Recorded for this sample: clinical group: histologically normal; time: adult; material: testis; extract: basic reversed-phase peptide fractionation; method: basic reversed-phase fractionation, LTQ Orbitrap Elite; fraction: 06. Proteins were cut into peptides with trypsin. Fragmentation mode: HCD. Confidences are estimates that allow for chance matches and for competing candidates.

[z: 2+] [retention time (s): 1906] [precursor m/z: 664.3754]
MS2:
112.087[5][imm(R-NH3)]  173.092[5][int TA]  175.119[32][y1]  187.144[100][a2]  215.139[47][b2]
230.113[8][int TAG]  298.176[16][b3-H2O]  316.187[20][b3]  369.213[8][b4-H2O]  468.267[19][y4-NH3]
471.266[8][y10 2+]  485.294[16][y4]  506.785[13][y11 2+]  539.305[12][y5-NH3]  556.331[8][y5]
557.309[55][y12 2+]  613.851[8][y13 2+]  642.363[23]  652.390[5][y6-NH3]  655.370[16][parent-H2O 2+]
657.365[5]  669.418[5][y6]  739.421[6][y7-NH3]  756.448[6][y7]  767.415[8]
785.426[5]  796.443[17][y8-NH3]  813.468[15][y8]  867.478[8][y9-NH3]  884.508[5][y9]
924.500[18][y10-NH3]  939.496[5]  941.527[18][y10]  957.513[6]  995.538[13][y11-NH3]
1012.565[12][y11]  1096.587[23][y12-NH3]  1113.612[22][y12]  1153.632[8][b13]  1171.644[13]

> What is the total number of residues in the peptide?
14 amino acid residues.

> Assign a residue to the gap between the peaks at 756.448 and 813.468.
Delta = 57.020; match: glycine (G) (residue mass 57.021).

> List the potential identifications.
TITAGAGSLAPGRR (almost certain, 99%)

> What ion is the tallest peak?
m/z 187.144 is due to a2, that is, the first 2 residues (TI), charge 1+, minus CO.

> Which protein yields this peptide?
Tudor domain-containing protein 6 (TDRD6, O60522), residues 104 to 117.

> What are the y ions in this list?
y1, y4, y5, y6, y7, y8, y9, y10, y11, y12 and y13.